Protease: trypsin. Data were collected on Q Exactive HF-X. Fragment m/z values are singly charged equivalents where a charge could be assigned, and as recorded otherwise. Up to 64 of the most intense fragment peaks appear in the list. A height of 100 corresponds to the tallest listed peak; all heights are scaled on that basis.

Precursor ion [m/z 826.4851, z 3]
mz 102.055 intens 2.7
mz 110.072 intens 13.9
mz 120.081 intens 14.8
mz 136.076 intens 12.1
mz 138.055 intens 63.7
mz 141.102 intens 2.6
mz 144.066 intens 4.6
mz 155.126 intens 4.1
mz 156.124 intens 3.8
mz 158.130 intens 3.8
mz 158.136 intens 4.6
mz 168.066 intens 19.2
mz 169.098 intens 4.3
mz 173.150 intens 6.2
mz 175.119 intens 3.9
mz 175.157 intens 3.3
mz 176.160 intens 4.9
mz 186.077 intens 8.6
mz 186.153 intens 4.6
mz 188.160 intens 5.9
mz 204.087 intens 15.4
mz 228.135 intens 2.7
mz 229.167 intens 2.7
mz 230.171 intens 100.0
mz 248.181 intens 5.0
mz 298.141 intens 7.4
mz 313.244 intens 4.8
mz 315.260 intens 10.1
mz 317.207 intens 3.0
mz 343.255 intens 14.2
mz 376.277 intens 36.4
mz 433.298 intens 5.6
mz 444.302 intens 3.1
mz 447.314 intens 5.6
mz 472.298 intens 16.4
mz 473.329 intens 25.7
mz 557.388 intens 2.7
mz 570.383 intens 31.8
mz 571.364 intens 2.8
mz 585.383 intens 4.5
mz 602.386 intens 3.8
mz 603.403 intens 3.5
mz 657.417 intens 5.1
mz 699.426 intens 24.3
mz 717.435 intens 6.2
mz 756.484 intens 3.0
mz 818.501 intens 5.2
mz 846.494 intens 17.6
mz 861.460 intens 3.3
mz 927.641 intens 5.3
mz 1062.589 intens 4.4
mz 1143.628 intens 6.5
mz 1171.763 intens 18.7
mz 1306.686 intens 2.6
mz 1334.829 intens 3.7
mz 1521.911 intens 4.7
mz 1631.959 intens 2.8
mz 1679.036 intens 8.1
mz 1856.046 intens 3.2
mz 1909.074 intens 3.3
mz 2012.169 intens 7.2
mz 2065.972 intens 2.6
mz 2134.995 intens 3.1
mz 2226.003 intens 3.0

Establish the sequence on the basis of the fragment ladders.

The precursor ion at m/z 826.4851 carries charge 3+, so its neutral mass is 2476.433 Da.

For the y series, read from the C-terminus and start from water plus a proton (19.018):
y1 376.277: +357.259 = K(+229.16)
y2 473.329: +97.052 = P
y3 570.383: +97.054 = P
y4 927.641: +357.258 = K(+229.16)
y6 1171.763: +244.122 = tentatively F + P, or L/I + M, order unknown
y7 1334.829: +163.066 = Y
y ion 1631.959: +297.130 = an unassigned stretch
Last y ion to whole peptide (MH+): 845.48 = an unassigned stretch

b ladder from the N-terminus, baseline proton = 1.007:
b1 343.255: +342.248 = L/I with the terminal +229.16
b2 472.298: +129.043 = E
b3 585.383: +113.085 = L/I
b4 699.426: +114.043 = N
b5 846.494: +147.068 = F
b ion 1143.628: +297.134 = an unassigned stretch
b ion 1306.686: +163.058 = Y

Reading, N- to C-terminus: [+229.1629]-LELNF[gap 297.134]Y[gap 244.122]K[+229.1629]PPK[+229.1629] (unresolved stretches are given as masses). Leu and Ile weigh the same, so both are written L.

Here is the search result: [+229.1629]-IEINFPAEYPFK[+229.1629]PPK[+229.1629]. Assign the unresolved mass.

Gap 297.134 -> PAE (297.132)
Gap 244.122 -> PF (244.121)
Calculated mass 2476.434 Da; observed 2476.433 Da.

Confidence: confident
Peak assignments: 376.277 y1 | 473.329 y2 | 570.383 y3 | 927.641 y4 | 1171.763 y6 | 1334.829 y7 | 1631.959 y10 | 343.255 b1 | 472.298 b2 | 585.383 b3 | 699.426 b4 | 846.494 b5 | 1143.628 b8 | 1306.686 b9 | 315.260 a1 | 444.302 a2 | 557.388 a3 | 818.501 a5 | 298.141 PAE internal | 602.386 PFK[+229.1629] internal | 102.055 imm(E) | 120.081 imm(F) | 136.076 imm(Y) | 230.171 tag ion